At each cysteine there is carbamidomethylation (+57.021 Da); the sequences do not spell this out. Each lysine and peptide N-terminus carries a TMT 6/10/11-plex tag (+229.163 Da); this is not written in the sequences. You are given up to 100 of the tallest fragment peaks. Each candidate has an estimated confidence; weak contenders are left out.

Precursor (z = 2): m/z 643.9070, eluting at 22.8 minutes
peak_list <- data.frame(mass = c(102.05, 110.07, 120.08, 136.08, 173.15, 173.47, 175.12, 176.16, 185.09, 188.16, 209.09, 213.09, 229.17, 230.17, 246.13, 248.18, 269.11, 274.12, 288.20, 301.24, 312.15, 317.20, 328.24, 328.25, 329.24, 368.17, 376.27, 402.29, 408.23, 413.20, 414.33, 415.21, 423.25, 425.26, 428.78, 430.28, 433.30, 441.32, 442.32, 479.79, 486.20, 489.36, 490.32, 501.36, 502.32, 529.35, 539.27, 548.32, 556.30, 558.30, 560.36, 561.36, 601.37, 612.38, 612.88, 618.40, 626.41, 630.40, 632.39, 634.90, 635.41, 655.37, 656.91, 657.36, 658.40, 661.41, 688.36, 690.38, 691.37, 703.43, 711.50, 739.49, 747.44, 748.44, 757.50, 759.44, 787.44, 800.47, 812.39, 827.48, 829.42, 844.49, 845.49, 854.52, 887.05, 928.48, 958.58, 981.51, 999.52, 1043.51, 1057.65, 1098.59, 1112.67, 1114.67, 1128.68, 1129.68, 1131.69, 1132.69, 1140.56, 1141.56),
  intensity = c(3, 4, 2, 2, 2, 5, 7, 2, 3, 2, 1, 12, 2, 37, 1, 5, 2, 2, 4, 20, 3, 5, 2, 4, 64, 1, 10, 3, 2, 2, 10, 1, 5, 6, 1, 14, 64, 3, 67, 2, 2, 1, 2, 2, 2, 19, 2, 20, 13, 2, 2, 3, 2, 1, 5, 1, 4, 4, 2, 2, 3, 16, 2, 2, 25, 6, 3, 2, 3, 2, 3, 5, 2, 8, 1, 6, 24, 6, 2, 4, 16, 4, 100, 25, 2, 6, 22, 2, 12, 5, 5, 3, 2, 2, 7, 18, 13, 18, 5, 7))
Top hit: VIPSLN[Deamidated]GK [99%]
Modifications: deamidation on N6 | Molecular formula: C53[13C]8H105N11[15N]2O16 | Calculated mass: 1285.8011 Da | Precursor mass error: -1.3 ppm | Bonds covered: 7 of 7 | From protein: Glyceraldehyde-3-phosphate dehydrogenase (CTHT_0004880, G0RXZ8) | Position in protein: 219-226 | Species: Chaetomium thermophilum | Neutral mass: 1285.799 Da
Fragment ions:
- 185.09: internal PS
- 230.17: whole tag
- 301.24: a1
- 329.24: b1
- 376.27: y1
- 413.20: internal PSLN[Deamidated]
- 414.33: a2
- 423.25: y6^2
- 433.30: y2
- 442.32: b2
- 479.79: y7^2
- 548.32: y3
- 626.41: b4
- 634.90: precursor-H2O^2
- 635.41: precursor-H2O^2 isotope
- 661.41: y4
- 711.50: a5
- 739.49: b5
- 748.44: y5
- 827.48: y6-H2O
- 845.49: y6
- 854.52: b6
- 958.58: y7

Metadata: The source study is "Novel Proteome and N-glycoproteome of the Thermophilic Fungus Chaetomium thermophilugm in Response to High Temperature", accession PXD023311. Sample source (organism): Thermochaetoides thermophila. Recorded for this sample: strain: CGMCC 3.17990; material: mycelium; medium: CCM medium; time: 3 days growth; temperature: 30, 50 and 55 °C mixed in one TMT set; fraction: 12. Proteolysis was carried out with trypsin. Data were collected with HCD fragmentation on Q Exactive Plus.